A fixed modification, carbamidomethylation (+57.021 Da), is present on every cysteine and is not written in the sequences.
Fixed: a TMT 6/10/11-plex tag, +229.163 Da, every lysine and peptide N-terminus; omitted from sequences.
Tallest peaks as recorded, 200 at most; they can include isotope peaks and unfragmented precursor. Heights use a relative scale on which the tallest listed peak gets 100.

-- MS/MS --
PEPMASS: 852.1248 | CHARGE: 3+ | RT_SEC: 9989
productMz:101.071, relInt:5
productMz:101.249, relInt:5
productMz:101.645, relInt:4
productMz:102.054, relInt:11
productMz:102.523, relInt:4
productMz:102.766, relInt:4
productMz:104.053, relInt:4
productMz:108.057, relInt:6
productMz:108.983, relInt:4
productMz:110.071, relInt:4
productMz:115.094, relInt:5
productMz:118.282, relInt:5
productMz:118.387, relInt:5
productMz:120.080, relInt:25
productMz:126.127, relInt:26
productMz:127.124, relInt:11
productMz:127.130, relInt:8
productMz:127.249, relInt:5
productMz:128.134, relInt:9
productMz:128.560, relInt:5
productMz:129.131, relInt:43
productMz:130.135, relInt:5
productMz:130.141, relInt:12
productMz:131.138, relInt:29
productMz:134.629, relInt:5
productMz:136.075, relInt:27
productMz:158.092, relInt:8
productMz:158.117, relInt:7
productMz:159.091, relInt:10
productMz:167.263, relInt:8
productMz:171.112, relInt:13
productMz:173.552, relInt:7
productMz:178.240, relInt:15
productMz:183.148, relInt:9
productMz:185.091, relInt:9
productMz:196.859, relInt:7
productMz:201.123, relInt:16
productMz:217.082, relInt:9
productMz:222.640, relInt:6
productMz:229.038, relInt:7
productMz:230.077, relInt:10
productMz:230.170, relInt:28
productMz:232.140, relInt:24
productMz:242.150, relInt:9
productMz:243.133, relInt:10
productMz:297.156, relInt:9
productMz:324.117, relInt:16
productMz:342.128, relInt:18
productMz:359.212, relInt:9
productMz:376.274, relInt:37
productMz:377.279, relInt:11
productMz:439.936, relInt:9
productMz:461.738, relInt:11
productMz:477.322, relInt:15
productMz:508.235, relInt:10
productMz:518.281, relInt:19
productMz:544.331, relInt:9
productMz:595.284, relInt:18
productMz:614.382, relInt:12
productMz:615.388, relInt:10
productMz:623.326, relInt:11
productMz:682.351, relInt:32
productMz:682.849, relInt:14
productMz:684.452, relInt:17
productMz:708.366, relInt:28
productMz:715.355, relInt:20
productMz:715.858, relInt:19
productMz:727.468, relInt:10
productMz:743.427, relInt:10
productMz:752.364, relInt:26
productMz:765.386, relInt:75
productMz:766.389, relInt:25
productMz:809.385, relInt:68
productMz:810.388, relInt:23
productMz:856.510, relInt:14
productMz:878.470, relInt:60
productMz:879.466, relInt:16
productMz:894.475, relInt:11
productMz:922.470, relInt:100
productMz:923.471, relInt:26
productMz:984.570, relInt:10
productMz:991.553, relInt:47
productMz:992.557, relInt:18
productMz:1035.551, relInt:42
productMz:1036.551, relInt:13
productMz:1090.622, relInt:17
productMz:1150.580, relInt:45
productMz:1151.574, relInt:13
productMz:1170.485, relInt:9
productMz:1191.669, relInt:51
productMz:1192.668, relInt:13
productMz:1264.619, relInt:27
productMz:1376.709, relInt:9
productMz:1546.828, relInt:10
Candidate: EYTEGLLDNVTVLIGIAYEGR
Est. probability: 0.99
Could also be: nothing close
Monoisotopic mass: 2553.3529 Da | Share of listed intensity explained: 66% | Measured neutral mass: 2553.353 Da | Order taken from the database: Y2-T3, A17-E19, G20-R21
Matched peaks:
922.470: b6
765.386: y7
809.385: b5
878.470: y8
1191.669: y11
991.553: y9
1150.580: b8
129.131: reporter
1035.551: b7
131.138: reporter
230.170: tag ion
708.366: y6
136.075: Imm-Y
1264.619: b9
923.471: b6+i
126.127: reporter
752.364: b4
766.389: y7+i
232.140: y2
810.388: b5+i
595.284: y5
992.557: y9+i
1090.622: y10
879.466: y8+i
201.123: internal-VT
1192.668: y11+i
171.112: internal-GL
1151.574: b8+i
1036.551: b7+i
130.141: reporter
127.124: reporter
623.326: b3
102.054: Imm-E
894.475: a6
230.077: internal-DN
359.212: b1
128.134: reporter
242.150: internal-GIA
158.092: y1-NH3
127.130: reporter
130.135: reporter

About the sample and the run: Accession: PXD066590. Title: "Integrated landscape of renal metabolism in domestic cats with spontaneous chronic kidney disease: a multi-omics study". The sample comes from Felis catus. Sample conditions: material: kidney cortex. Cleaved with trypsin. Instrument = Orbitrap Fusion Lumos.